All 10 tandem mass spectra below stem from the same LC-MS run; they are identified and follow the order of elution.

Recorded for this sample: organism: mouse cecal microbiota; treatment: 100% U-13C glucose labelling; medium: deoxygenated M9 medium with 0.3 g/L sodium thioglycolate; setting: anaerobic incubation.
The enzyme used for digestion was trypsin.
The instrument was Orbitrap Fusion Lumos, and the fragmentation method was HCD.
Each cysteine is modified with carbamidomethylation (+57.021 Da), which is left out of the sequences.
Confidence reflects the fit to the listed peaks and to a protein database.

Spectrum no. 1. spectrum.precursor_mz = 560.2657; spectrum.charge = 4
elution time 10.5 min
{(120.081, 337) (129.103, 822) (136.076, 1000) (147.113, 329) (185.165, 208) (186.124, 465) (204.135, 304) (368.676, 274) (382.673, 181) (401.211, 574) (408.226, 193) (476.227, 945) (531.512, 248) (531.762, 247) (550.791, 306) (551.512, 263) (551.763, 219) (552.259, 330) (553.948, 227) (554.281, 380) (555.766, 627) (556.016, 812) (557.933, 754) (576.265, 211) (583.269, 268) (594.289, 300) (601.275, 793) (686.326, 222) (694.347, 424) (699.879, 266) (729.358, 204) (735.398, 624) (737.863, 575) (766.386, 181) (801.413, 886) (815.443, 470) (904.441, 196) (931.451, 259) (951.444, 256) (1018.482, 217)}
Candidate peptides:
- DGKYHYSSLNNGTPKEENGK - 90%
Marked peaks: 147.11 y1, 204.14 y2, 576.27 y5, 801.41 y7, 401.21 y7 2+, 594.29 y11 2+, 694.35 y13 2+, 737.86 y14 2+, 531.51 y19 4+, 601.28 b5, 382.67 b6 2+, 583.27 b10 2+, 129.10 y1-H2O, 186.12 y2-H2O, 555.77 precursor-H2O 4+, 556.02 precursor-NH3 4+, 136.08 immonium Y, 531.76 y19 4+ iso1

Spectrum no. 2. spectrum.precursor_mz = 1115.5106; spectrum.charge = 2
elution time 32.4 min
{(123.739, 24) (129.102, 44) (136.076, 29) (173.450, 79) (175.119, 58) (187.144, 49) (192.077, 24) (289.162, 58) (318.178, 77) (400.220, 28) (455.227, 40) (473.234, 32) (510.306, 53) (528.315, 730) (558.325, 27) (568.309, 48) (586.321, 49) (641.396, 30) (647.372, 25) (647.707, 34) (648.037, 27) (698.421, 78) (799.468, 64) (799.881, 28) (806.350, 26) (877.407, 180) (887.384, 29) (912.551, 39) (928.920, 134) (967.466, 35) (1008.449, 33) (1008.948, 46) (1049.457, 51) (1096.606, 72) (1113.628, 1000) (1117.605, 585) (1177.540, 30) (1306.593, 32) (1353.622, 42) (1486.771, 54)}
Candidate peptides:
- TISGVYSSEEKGDPEFEEAR - 90%
Marked peaks: 175.12 y1, 877.41 y7, 1049.46 y9, 1177.54 y10, 1306.59 y11, 1008.45 y18 2+, 1353.62 b13, 187.14 a2, 136.08 immonium Y, 1008.95 y18 2+ iso1

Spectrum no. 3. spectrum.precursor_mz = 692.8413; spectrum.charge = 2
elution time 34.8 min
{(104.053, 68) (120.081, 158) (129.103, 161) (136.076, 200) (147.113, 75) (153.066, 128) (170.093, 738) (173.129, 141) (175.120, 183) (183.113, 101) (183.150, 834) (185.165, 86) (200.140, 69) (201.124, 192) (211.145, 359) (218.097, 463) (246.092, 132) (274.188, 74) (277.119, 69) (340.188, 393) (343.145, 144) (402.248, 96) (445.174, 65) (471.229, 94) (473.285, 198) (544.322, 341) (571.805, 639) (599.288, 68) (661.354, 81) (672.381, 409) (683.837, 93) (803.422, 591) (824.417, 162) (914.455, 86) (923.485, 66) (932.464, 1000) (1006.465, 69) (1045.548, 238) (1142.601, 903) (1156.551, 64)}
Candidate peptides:
- QGFEVYTAAEAAK - 90%
Marked peaks: 147.11 y1, 661.35 y7, 824.42 y8, 923.49 y9, 129.10 y1-H2O, 200.14 y2-H2O, 201.12 y2-NH3, 445.17 b4-NH3, 683.84 precursor-H2O 2+, 120.08 immonium F, 136.08 immonium Y

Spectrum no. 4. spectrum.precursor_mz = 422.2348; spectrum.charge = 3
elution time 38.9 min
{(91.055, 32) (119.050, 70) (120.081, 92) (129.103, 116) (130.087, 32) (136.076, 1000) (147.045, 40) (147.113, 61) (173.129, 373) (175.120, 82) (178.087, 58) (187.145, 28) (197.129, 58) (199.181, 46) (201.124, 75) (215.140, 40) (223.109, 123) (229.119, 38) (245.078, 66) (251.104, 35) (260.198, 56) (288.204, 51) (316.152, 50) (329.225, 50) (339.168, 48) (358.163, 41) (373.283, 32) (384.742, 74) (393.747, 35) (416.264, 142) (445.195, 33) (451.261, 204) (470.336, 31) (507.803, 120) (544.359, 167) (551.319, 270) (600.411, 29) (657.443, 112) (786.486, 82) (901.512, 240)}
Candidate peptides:
- YSIDELKQLR - 99%
Marked peaks: 175.12 y1, 288.20 y2, 416.26 y3, 544.36 y4, 657.44 y5, 329.23 y5 2+, 786.49 y6, 393.75 y6 2+, 901.51 y7, 451.26 y7 2+, 507.80 y8 2+, 551.32 y9 2+, 251.10 b2, 384.74 y6-H2O 2+, 223.11 a2, 173.13 internal SI-CO, 201.12 internal SI, 229.12 internal ID, 245.08 internal DE, 316.15 internal SID, 358.16 internal IDE, 445.20 internal SIDE, 136.08 immonium Y

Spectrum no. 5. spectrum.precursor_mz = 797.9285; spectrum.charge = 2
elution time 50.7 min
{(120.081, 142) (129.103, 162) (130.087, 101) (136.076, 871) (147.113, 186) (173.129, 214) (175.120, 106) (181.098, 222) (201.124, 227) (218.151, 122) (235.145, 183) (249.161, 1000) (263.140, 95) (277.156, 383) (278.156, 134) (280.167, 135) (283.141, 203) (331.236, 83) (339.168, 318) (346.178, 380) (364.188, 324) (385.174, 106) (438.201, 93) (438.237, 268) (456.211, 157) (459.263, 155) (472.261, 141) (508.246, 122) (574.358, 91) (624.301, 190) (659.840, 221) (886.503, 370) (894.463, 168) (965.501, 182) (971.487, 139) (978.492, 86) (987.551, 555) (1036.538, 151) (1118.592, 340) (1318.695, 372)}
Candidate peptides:
- YISLMTSPQGSVLAK - 99%
Marked peaks: 147.11 y1, 218.15 y2, 331.24 y3, 574.36 y6, 886.50 y9, 987.55 y10, 1118.59 y11, 277.16 b2, 364.19 b3, 129.10 y1-H2O, 130.09 y1-NH3, 201.12 y2-NH3, 346.18 b3-H2O, 459.26 b4-H2O, 249.16 a2, 283.14 internal PQG, 136.08 immonium Y

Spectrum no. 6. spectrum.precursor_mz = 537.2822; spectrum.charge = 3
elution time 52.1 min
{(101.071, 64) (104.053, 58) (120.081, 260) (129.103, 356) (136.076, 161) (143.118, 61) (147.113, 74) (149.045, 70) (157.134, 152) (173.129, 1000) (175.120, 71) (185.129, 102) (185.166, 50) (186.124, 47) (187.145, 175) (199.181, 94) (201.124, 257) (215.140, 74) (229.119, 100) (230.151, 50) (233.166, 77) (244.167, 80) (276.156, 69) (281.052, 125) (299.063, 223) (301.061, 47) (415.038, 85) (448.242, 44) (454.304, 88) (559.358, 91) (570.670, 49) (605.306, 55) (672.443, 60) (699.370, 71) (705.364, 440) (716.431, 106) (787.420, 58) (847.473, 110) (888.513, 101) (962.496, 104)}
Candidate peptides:
- TVSLDEFKEIATKE - 90%
Marked peaks: 276.16 y2, 448.24 y4, 605.31 y10 2+, 705.36 y12 2+, 201.12 b2, 173.13 a2, 120.08 immonium F

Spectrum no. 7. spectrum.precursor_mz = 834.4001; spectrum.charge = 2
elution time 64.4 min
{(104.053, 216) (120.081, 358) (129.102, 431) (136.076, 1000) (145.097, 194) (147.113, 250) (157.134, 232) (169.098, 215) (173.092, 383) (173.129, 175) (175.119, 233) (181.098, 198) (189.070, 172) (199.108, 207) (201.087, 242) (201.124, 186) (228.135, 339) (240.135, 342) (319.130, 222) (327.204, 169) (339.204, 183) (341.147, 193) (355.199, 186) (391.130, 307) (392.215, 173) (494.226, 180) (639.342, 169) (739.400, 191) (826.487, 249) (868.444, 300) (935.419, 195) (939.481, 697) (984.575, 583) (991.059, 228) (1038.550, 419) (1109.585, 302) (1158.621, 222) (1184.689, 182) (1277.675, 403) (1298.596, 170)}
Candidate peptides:
- MGSDPAAVAFDTLSSAK - 99%
Marked peaks: 147.11 y1, 392.22 y4, 868.44 y8, 939.48 y9, 1038.55 y10, 1109.59 y11, 1277.68 y13, 639.34 y13 2+, 189.07 b2, 391.13 b4, 129.10 y1-H2O, 201.12 y2-NH3, 240.14 internal PAA, 339.20 internal PAAV, 104.05 immonium M, 120.08 immonium F

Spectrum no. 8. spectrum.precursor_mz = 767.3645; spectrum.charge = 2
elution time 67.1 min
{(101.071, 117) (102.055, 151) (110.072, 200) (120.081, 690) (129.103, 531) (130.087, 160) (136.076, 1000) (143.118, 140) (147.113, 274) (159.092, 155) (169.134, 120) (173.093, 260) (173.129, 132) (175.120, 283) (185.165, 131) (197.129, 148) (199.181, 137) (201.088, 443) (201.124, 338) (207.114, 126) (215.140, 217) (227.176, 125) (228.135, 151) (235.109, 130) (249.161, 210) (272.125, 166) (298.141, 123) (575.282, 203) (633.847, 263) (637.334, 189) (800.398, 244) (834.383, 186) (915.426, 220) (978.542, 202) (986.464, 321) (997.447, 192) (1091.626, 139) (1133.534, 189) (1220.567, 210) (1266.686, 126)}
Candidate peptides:
- AELSFADYGEYLR - 99%
Marked peaks: 175.12 y1, 637.33 y5, 800.40 y6, 915.43 y7, 986.46 y8, 1133.53 y9, 1220.57 y10, 201.09 b2, 173.09 a2, 173.13 internal LS-CO, 201.12 internal LS, 207.11 internal SF-CO, 235.11 internal SF, 102.06 immonium E, 120.08 immonium F, 136.08 immonium Y

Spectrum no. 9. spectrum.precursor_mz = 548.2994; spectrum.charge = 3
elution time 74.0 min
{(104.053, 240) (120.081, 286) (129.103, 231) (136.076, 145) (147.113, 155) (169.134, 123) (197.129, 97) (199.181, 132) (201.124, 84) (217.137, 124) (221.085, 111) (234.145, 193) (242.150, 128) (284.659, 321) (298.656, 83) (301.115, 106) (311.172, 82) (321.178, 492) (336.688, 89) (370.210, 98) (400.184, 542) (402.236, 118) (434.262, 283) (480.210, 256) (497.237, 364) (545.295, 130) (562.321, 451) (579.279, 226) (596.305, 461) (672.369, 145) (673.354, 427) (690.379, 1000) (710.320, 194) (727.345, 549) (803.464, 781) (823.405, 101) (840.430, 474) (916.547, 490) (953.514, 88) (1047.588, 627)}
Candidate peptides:
- VGENPVMLLQQISSK - 99%
Marked peaks: 147.11 y1, 234.15 y2, 321.18 y3, 434.26 y4, 562.32 y5, 690.38 y6, 803.46 y7, 402.24 y7 2+, 916.55 y8, 1047.59 y9, 400.18 b4, 497.24 b5, 596.31 b6, 727.35 b7, 840.43 b8, 953.51 b9, 545.30 y5-NH3, 672.37 y6-H2O, 673.35 y6-NH3, 336.69 y6-H2O 2+, 480.21 b5-NH3, 579.28 b6-NH3, 710.32 b7-NH3, 823.41 b8-NH3, 129.10 a2, 169.13 internal PV-CO, 197.13 internal PV, 201.12 internal IS, 242.15 internal LQ, 301.12 internal GEN, 311.17 internal NPV, 370.21 internal LQQ, 104.05 immonium M

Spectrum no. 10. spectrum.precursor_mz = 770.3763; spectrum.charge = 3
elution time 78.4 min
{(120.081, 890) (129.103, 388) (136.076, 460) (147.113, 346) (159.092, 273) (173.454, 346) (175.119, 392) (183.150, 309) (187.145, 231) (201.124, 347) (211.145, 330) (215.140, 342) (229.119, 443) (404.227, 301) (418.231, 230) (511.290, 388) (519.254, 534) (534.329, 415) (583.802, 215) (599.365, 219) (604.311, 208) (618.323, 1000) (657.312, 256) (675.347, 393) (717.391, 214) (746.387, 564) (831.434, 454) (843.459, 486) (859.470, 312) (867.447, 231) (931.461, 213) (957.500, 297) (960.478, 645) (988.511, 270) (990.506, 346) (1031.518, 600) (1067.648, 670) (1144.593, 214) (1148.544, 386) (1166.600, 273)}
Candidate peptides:
- DKDAVSSITLMCEIAAWAAEK - 90%
Marked peaks: 147.11 y1, 418.23 y4, 604.31 y5, 675.35 y6, 746.39 y7, 859.47 y8, 988.51 y9, 1148.54 y10, 129.10 y1-H2O, 931.46 y17-H2O 2+, 159.09 immonium W
Likely interfering peptide: IDLEGEPIVEALAENVVDTQR, 3+, precursor 770.73. Ions: 175.12 y1, 229.12 b2, 404.23 y3, 519.25 y4, 618.32 y5, 657.31 b6, 717.39 y6, 831.43 y7, 867.45 b8, 960.48 y8, 1031.52 y9, 1144.59 y10, 1166.60 b11